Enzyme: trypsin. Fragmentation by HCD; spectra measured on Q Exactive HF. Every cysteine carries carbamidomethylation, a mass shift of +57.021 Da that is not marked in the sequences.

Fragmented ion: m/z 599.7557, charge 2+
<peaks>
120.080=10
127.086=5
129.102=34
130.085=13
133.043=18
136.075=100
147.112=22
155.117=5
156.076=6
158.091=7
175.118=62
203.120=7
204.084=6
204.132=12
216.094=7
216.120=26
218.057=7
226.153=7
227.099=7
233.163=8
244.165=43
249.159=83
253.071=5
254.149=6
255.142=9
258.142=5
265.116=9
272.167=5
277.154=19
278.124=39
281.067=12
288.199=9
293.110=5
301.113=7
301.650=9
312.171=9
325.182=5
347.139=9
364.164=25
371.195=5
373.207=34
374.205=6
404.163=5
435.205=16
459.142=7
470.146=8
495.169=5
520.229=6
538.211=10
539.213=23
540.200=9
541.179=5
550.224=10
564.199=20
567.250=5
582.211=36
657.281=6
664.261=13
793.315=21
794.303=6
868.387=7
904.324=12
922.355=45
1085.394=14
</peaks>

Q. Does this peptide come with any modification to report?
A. No.

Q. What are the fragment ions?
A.
  147.112 y1 +K
  204.132 y2 +G
  364.164 y3 +C
  435.205 y4 +A
  550.224 y5 +D
  664.261 y6 +N
  793.315 y7 +E
  922.355 y8 +E
  277.154 b2 +LY
  129.102 y1-H2O
  130.085 y1-NH3
  347.139 y3-NH3
  249.159 a2
  301.113 int. NDA
  133.043 immonium C(cam)
  136.075 immonium Y

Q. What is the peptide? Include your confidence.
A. LYEENDACGK (secure)

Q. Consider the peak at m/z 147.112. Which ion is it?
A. You are looking at y1 at m/z 147.112, which corresponds to the last residue (K), charge 1+.